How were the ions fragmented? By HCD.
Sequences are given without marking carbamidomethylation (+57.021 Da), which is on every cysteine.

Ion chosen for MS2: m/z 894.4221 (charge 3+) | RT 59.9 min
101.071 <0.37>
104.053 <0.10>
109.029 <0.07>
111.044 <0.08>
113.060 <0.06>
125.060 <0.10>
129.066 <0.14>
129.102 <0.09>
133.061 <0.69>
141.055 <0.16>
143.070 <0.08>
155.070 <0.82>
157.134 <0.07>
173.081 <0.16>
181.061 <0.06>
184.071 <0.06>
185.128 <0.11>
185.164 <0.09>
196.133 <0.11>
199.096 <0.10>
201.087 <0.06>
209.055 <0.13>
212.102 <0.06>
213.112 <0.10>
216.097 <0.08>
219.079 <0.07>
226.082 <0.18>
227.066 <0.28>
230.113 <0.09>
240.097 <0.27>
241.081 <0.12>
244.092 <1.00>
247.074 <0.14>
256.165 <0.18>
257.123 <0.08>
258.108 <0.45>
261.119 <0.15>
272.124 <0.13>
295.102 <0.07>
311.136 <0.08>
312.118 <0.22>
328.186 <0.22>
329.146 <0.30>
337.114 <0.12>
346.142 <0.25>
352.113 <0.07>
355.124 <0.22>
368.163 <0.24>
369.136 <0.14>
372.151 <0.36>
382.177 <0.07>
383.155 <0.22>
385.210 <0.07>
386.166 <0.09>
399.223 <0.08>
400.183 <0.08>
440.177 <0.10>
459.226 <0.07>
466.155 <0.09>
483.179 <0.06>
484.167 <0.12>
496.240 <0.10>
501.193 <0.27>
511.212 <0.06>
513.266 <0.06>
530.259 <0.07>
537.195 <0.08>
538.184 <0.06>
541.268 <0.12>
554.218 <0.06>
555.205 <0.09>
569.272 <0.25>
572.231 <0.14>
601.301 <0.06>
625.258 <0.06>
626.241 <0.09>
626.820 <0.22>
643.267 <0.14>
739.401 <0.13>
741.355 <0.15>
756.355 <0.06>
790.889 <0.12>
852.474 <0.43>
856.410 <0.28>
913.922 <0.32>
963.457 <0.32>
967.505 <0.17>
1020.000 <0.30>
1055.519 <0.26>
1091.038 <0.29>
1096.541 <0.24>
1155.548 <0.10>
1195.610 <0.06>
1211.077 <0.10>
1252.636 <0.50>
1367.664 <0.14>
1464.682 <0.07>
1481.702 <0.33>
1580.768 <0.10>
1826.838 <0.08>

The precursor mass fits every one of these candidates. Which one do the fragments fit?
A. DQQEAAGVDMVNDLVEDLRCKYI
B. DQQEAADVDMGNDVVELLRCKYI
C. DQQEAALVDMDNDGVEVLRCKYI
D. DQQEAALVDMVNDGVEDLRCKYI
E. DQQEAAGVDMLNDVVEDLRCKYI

D

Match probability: 99%
Explained peaks: 244.092 b2, 1252.636 y10, 258.108 int(QE), 852.474 y6, 101.071 imm Q, 372.151 b3, 1481.702 y12, 963.457 y16²⁺, 913.922 y15²⁺, 1020.000 y17²⁺, 329.146 int(QEA), 1091.038 y19²⁺, 227.066 b2-NH3, 856.410 y14²⁺, 501.193 b4, 240.097 int(QE-H2O), 1055.519 y18²⁺, 346.142 int(VDM), 1096.541 y8, 328.186 int(LVD), 355.124 b3-NH3, 626.820 y10²⁺, 256.165 int(AAL), 226.082 b2-H2O, 967.505 y7, 741.355 y12²⁺, 1367.664 y11, 643.267 b6, 247.074 int(DM), 572.231 b5, 272.124 int(EAA), 484.167 b4-NH3, 790.889 y13²⁺, 185.128 int(AL), 1155.548 y20²⁺, 1211.077 y21-NH3²⁺, 1580.768 y13, 104.053 imm M, 626.241 b6-NH3, 555.205 b5-NH3, 230.113 int(QE-CO), 386.166 int(QQE), 1826.838 y15, 399.223 int(ALVD), 311.136 int(QEA-H2O), 400.183 int(QEAA), 216.097 a2, 257.123 int(QQ), 157.134 int(AL-CO), 219.079 int(DM-CO), 385.210 int(EAAL), 459.226 int(LVDM), 1464.682 y12-NH3, 554.218 b5-H2O, 201.087 int(EA), 483.179 b4-H2O, 756.355 b7, 625.258 b6-H2O, 1195.610 y9